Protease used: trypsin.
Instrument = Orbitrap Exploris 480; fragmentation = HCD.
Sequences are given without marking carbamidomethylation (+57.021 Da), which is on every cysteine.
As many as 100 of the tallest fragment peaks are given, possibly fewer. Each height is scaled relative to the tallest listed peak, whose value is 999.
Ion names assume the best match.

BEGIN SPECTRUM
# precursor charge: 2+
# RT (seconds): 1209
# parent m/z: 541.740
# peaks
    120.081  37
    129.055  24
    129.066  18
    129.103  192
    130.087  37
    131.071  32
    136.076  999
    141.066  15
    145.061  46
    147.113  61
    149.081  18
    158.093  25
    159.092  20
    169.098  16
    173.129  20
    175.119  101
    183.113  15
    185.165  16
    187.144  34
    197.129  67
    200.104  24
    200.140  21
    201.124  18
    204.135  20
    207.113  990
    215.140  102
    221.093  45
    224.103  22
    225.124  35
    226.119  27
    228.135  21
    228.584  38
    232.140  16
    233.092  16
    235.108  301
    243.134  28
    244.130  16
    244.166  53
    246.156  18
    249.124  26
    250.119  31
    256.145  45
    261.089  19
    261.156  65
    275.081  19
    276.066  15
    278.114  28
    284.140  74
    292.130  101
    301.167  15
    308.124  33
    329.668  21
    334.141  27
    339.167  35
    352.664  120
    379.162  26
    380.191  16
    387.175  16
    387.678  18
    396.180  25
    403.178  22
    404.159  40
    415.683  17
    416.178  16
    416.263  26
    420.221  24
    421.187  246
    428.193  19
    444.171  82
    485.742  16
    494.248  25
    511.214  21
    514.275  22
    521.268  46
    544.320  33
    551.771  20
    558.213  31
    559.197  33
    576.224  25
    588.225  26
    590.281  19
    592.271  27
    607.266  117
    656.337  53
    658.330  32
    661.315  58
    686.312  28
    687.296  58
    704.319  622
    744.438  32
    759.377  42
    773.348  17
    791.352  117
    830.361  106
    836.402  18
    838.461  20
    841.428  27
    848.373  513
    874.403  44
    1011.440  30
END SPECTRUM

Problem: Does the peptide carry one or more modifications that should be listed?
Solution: No modifications to list.

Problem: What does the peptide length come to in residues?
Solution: 9 residues.

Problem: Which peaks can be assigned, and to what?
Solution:
147.113: y1
261.156: y2
421.187: y3
607.266: y4
704.319: y5
352.664: y5 2+
791.352: y6
396.180: y6 2+
848.373: y7
1011.440: y8
235.108: b2
292.130: b3
379.162: b4
129.103: y1-H2O
130.087: y1-NH3
244.130: y2-NH3
403.178: y3-H2O
404.159: y3-NH3
687.296: y5-NH3
773.348: y6-H2O
387.175: y6-H2O 2+
830.361: y7-H2O
415.683: y7-H2O 2+
416.178: y7-NH3 2+
207.113: a2
145.061: int. GS
221.093: int. YG
256.145: int. PW-CO
275.081: int. CN
284.140: int. PW
308.124: int. YGS
428.193: int. GSPW
444.171: int. PWC
558.213: int. PWCN
136.076: imm. Y
159.092: imm. W

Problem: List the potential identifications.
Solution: AYGSPWCNK
How sure: 99%
Also possible: -

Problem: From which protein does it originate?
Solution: CCR4-NOT transcription complex subunit 1 (CNOT1, A5YKK6), residues 1700 to 1708.

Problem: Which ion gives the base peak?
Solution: The peak at m/z 136.076 comes from imm. Y, that is, the immonium ion of tyrosine.